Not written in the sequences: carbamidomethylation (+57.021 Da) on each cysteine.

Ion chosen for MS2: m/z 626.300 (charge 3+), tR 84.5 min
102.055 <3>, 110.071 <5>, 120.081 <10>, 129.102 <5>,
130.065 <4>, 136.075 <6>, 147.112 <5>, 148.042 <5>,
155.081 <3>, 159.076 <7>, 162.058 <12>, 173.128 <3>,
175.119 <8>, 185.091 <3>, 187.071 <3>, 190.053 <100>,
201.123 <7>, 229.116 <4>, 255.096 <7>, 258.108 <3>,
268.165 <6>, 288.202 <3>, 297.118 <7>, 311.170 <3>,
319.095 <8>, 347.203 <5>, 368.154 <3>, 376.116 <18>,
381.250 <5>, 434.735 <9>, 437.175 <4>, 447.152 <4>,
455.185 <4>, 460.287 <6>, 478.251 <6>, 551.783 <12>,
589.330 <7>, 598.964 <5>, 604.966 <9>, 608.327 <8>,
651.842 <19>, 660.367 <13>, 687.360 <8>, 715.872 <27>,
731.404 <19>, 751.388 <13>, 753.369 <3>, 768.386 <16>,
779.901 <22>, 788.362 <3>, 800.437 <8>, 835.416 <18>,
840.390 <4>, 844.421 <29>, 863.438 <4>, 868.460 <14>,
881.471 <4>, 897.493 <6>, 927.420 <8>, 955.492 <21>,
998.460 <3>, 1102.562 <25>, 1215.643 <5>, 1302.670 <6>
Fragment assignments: 175.119: y1+, 347.203: y3+, 460.287: y4+, 589.330: y5+, 660.367: y6+, 731.404: y7+, 868.460: y8+, 434.735: y8++, 955.492: y9+, 478.251: y9++, 1102.562: y10+, 551.783: y10++, 1215.643: y11+, 608.327: y11++, 1302.670: y12+, 651.842: y12++, 687.360: y13++, 715.872: y14++, 751.388: y15++, 779.901: y16++, 844.421: y17++, 190.053: b1+, 319.095: b2+, 376.116: b3+, 447.152: b4+, 835.416: y17-H2O++, 255.096: b2-CH4SO+, 162.058: a1+, 604.966: prec-CH4SO+++, 159.076: internal AS, 173.128: internal SI-CO, 187.071: internal EG, 201.123: internal SI, 258.108: internal EGA, 102.055: E immonium, 110.071: H immonium, 120.081: F immonium
Plausible peptides: {"(ac)-M(ox)EGAGASIFSHAAELATR": "secure, 99%"}
Modified residues: acetylation on the N-terminus and oxidation on M1 | Chemical formula: C79H125N23O28S | Matched intensity: 79% | Measured neutral mass: 1875.878 Da | Order not shown by the fragments: A16-T17

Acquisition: organism=Marchantia polymorpha. Conditions of this sample: run type: fraction series; material: thallus with rhizoids; pooled conditions: Tak-1, Tak-2, Mpfer-1, Mpmri-1; extract: strong cation exchange fractionation; fraction: SCX fraction 7. Digestion of the proteins employed trypsin. Acquisition: HCD on Q Exactive Plus.